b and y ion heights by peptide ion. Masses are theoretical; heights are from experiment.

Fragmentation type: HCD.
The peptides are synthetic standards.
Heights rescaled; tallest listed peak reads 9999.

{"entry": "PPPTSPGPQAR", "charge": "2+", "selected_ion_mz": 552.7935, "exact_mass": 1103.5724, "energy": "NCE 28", "peaks": [[195.113,600,"b2"],[356.690,100,"y7 2+"],[455.741,1600,"y9 2+"],[480.245,200,"b5"],[504.267,9999,"y10 2+"],[625.342,800,"y6"],[712.374,400,"y7"],[813.421,300,"y8"],[910.474,2300,"y9"],[1007.527,300,"y10"]]}

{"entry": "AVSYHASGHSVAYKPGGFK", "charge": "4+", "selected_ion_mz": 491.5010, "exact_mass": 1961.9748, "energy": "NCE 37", "peaks": [[147.113,1200,"y1"],[171.113,1800,"b2"],[253.142,1200,"y5 2+"],[258.145,1000,"b3"],[294.181,600,"y2"],[317.190,100,"y6 2+"],[351.203,600,"y3"],[408.224,1800,"y4"],[421.208,200,"b4"],[434.240,400,"y8 2+"],[455.712,900,"b9 2+"],[483.774,300,"y9 2+"],[499.228,1400,"b10 2+"],[505.277,9999,"y5"],[514.932,1000,"y15 3+"],[527.290,200,"y10 2+"],[548.762,200,"b11 2+"],[558.267,400,"b5"],[569.286,100,"y16 3+"],[584.281,200,"b12 2+"],[595.819,400,"y11 2+"],[598.297,200,"y17 3+"],[624.330,100,"y12 2+"],[633.372,1500,"y6"],[667.846,500,"y13 2+"],[703.365,1000,"y14 2+"],[771.894,600,"y15 2+"],[773.358,400,"b8"],[796.435,1500,"y7"],[867.472,2900,"y8"],[910.417,400,"b9"],[966.541,800,"y9"],[997.449,300,"b10"],[1053.573,900,"y10"]]}

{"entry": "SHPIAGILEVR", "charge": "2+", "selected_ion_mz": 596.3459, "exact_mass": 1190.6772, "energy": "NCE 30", "peaks": [[175.119,300,"y1"],[225.098,7499,"b2"],[274.187,200,"y2"],[322.151,200,"b3"],[435.235,200,"b4"],[484.300,1200,"y9 2+"],[506.272,200,"b5"],[516.314,200,"y4"],[552.830,200,"y10 2+"],[686.420,700,"y6"],[757.457,1700,"y7"],[870.541,500,"y8"],[967.594,9999,"y9"]]}

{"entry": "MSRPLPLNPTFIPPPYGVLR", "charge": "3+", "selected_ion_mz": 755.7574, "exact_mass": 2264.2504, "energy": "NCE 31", "peaks": [[175.119,200,"y1"],[352.708,400,"y6 2+"],[375.181,100,"b3"],[401.235,1899,"y7 2+"],[444.293,200,"y4"],[449.761,2500,"y8 2+"],[455.252,700,"b8 2+"],[503.779,100,"b9 2+"],[554.303,300,"b10 2+"],[585.318,700,"b5"],[607.356,100,"y5"],[627.837,400,"b11 2+"],[704.409,1000,"y6"],[795.455,800,"b7"],[801.462,1500,"y7"],[898.515,9999,"y8"],[909.497,2700,"b8"],[911.490,200,"b16 2+"],[1011.599,1000,"y9"],[1107.598,400,"b10"],[1158.667,800,"y10"],[1254.666,1300,"b11"],[1356.767,100,"y12"],[1367.750,800,"b12"]]}

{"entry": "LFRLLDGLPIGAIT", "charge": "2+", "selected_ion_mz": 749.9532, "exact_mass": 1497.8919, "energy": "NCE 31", "peaks": [[120.066,400,"y1"],[233.150,2500,"y2"],[261.160,100,"b2"],[361.208,200,"y4"],[417.261,400,"b3"],[464.784,1100,"b8 2+"],[513.311,2800,"b9 2+"],[530.345,200,"b4"],[569.853,500,"b10 2+"],[571.345,3000,"y6"],[598.364,1500,"b11 2+"],[619.877,1300,"y12 2+"],[633.882,900,"b12 2+"],[643.429,600,"b5"],[741.451,100,"y8"],[758.456,2199,"b6"],[815.477,1100,"b7"],[928.561,9999,"b8"],[1025.614,100,"b9"],[1082.646,300,"y11"],[1138.698,1500,"b10"],[1195.720,1100,"b11"],[1238.747,1400,"y12"],[1266.757,6098,"b12"],[1379.841,100,"b13"]]}

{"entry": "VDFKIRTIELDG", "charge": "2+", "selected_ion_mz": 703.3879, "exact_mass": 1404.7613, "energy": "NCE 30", "peaks": [[191.066,5400,"y2"],[215.103,3999,"b2"],[304.150,2500,"y3"],[362.171,1000,"b3"],[430.753,800,"b7 2+"],[433.193,1000,"y4"],[490.266,900,"b4"],[522.806,1600,"y9 2+"],[546.277,200,"y5"],[551.816,7201,"b9 2+"],[596.340,9501,"y10 2+"],[603.350,1300,"b5"],[608.358,4799,"b10 2+"],[653.854,3401,"y11 2+"],[665.872,9999,"b11 2+"],[803.426,3899,"y7"],[860.499,800,"b7"],[916.510,7299,"y8"],[973.583,2900,"b8"],[1044.605,3300,"y9"],[1102.625,5297,"b9"],[1191.673,1999,"y10"],[1215.710,1600,"b10"],[1306.700,700,"y11"]]}

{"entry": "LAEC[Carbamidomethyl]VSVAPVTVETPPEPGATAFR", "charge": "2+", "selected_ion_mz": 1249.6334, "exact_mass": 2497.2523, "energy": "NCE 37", "peaks": [[175.119,1400,"y1"],[185.128,2500,"b2"],[314.171,1999,"b3"],[322.187,400,"y2"],[393.224,600,"y3"],[474.202,900,"b4"],[494.272,900,"y4"],[565.309,500,"y5"],[573.270,500,"b5"],[622.331,900,"y6"],[660.302,200,"b6"],[719.383,9999,"y7"],[759.371,200,"b7"],[830.408,300,"b8"],[848.426,200,"y8"],[945.479,1000,"y9"],[1026.529,800,"b10"],[1042.532,9901,"y10"],[1143.579,3501,"y11"],[1272.622,1800,"y12"],[1371.690,1000,"y13"],[1472.738,1400,"y14"],[1571.806,300,"y15"],[1650.841,300,"b16"],[1668.859,7699,"y16"],[1739.896,2700,"y17"],[1838.965,300,"y18"],[1925.997,800,"y19"]]}